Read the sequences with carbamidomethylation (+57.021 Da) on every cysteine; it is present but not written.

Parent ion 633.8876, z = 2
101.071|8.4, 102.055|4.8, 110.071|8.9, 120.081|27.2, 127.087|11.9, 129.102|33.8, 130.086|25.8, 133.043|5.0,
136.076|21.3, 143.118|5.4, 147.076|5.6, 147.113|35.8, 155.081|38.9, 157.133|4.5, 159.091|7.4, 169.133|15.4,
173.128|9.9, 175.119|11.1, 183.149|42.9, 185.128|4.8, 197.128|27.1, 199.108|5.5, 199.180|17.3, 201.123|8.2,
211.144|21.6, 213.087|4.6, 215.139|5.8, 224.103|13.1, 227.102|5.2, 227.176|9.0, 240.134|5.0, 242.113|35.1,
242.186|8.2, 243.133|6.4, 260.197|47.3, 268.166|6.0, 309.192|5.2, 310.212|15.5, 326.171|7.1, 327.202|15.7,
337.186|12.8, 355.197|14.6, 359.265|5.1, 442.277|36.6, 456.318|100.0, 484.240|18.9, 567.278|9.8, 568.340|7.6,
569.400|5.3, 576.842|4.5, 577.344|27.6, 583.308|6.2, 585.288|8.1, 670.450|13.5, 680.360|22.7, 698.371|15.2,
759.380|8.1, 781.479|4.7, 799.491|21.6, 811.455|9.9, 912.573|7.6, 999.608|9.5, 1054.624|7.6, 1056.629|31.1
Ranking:
- LPGSLETIPVLK: firm
Elemental formula: C59H103N13O17
Calculated mass: 1265.7595 Da
Share of listed intensity explained: 76%
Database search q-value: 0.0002
Source protein: Aconitate hydratase B (Synpcc7942_0903, Q31PT6)
Observed mass: 1265.761 Da
Stretches of unproven order: none
Ions assigned: 147.113 y1; 260.197 y2; 359.265 y3; 456.318 y4; 569.400 y5; 670.450 y6; 799.491 y7; 912.573 y8; 999.608 y9; 1056.629 y10; 577.344 y11++; 211.144 b2; 268.166 b3; 355.197 b4; 698.371 b7; 811.455 b8; 129.102 y1-H2O; 130.086 y1-NH3; 242.186 y2-H2O; 781.479 y7-H2O; 568.340 y11-H2O++; 337.186 b4-H2O; 680.360 b7-H2O; 183.149 a2; 327.202 a4; 127.087 internal-PG-CO; 155.081 internal-PG; 169.133 internal-PV-CO; 173.128 internal-SL-CO; 197.128 internal-PV; 201.123 internal-SL; 215.139 internal-TI; 224.103 internal-PGS-H2O; 242.113 internal-PGS; 243.133 internal-LE; 310.212 internal-IPV; 484.240 internal-PGSLE; 585.288 internal-PGSLET; 102.055 immonium E

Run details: The analysed material came from Synechococcus elongatus PCC 7942 = FACHB-805. Conditions of this sample: strain: PCC 7942; material: isolated thylakoid membranes; genotype: wild type; medium: BG11; treatment: growth light (40 µmol photons m-2 s-1); time: 14 days. Digested with trypsin. Instrument | Q Exactive.